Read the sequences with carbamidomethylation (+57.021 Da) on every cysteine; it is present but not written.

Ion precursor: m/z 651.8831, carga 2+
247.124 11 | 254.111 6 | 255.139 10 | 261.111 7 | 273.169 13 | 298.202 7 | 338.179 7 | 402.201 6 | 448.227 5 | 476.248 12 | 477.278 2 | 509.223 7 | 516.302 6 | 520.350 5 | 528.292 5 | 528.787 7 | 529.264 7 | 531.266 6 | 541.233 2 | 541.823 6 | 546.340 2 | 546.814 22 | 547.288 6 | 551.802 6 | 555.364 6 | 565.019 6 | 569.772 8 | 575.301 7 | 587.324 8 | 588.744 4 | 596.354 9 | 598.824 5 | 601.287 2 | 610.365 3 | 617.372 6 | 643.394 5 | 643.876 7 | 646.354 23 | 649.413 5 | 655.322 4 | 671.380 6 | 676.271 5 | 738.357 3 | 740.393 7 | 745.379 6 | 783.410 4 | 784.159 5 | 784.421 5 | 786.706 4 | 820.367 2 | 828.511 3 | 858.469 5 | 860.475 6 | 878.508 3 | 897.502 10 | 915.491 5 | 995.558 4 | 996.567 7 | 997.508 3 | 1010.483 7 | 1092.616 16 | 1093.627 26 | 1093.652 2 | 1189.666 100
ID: LPPVIHVAGTNGK
Estimated confidence: 99%
Elemental formula: C59H99N17O16
Intensity explained: 39%
Bond coverage: 7 of 12
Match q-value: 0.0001
Source protein: Dihydrofolate synthase/folylpolyglutamate synthase (CCNA_03655, A0A0H3CDY1)
Organism: Caulobacter vibrioides
Interpreted peaks:
402.201 y4-17
476.248 y5
520.350 b5
546.340 internal-PVIHV
546.814 y11(2+)
547.288 y6
643.394 internal-PPVIHV
646.354 y7
783.410 y8
995.558 y10
1092.616 y11
1189.666 y12

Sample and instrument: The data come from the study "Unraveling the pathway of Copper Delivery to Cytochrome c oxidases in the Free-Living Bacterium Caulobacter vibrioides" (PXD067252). The sample was prepared from Caulobacter vibrioides NA1000. enzyme=trypsin. What were the spectra measured on? timsTOF Pro.